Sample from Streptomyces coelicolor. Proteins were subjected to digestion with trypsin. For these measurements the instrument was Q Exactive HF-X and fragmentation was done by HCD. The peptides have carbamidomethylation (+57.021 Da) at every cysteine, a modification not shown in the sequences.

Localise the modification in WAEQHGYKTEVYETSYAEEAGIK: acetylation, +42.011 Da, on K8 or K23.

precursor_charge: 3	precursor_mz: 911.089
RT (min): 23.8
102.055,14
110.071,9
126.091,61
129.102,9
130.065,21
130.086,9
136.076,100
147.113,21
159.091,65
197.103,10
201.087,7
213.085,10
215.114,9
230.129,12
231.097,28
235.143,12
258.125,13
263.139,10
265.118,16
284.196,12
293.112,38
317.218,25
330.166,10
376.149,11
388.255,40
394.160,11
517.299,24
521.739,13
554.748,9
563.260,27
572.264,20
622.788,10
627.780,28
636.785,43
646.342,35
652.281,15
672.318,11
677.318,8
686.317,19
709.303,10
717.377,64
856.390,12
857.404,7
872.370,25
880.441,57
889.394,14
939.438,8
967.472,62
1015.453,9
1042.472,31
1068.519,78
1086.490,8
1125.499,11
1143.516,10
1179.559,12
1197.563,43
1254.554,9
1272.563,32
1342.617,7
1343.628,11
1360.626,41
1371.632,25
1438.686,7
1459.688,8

K8 is the modified position, so the peptide reads WAEQHGYK[Acetyl]TEVYETSYAEEAGIK. With the modification on K8 there is a fit to y7 at 717.377, y9 at 967.472 and y10 at 1068.519; with it on K23 there is not.

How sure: confident, 99%
Ions assigned: 102.055 is immonium E, 110.071 is immonium H, 126.091 is immonium K(ac)-NH3, 129.102 is y1-H2O, 130.086 is y1-NH3, 136.076 is immonium Y, 147.113 is y1, 159.091 is immonium W, 201.087 is int AE, 213.085 is int TE-H2O, 230.129 is a2, 231.097 is int TE, 235.143 is int VY-CO, 258.125 is b2, 263.139 is int VY, 265.118 is int YE-CO, 293.112 is int YE, 317.218 is y3, 330.166 is int TEV, 376.149 is int YET-H2O, 388.255 is y4, 394.160 is int YET, 517.299 is y5, 521.739 is b8++, 563.260 is b9-H2O++, 572.264 is b9++, 627.780 is b10-H2O++, 636.785 is b10++, 646.342 is y6, 652.281 is b5, 677.318 is b11-H2O++, 686.317 is b11++, 709.303 is b6, 717.377 is y7, 872.370 is b7, 880.441 is y8, 967.472 is y9, 1042.472 is b8, 1068.519 is y10, 1143.516 is b9, 1179.559 is y11-H2O, 1197.563 is y11, 1254.554 is b10-H2O, 1272.563 is b10, 1342.617 is y12-H2O, 1343.628 is a11, 1360.626 is y12, 1371.632 is b11, 1459.688 is y13